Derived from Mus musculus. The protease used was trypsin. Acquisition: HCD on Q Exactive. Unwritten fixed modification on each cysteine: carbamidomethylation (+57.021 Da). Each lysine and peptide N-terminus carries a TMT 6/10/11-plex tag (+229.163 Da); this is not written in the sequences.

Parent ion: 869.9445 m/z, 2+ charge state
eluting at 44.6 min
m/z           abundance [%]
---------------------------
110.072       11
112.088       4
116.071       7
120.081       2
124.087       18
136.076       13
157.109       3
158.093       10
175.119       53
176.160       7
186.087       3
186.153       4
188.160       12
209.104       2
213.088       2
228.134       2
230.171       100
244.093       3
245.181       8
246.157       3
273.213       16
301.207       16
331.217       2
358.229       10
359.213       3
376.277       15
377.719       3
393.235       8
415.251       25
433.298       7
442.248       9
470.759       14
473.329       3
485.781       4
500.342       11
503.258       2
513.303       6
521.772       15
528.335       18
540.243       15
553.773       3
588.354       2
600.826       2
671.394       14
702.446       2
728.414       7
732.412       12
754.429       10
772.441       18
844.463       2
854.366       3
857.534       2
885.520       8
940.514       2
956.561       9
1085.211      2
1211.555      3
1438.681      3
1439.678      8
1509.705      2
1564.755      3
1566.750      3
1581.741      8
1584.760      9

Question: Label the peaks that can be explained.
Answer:
175.119 y1 +R
540.243 y4 +YSD
854.366 y7 +ANE
1211.555 y10 +E[Methyl]TI
1438.681 y13 +GGI
301.207 b1 +A
358.229 b2 +G
415.251 b3 +G
528.335 b4 +I
671.394 b5 +E[Methyl]
772.441 b6 +T
885.520 b7 +I
956.561 b8 +A
157.109 y1-H2O
158.093 y1-NH3
754.429 b6-H2O
273.213 a1
500.342 a4
857.534 a7
186.087 AN internal
228.134 GGI internal
244.093 NE internal
112.088 imm. R-NH3
136.076 imm. Y
230.171 tag ion

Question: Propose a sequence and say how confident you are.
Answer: AGGIE[Methyl]TIANEYSDR
Confidence: 0.90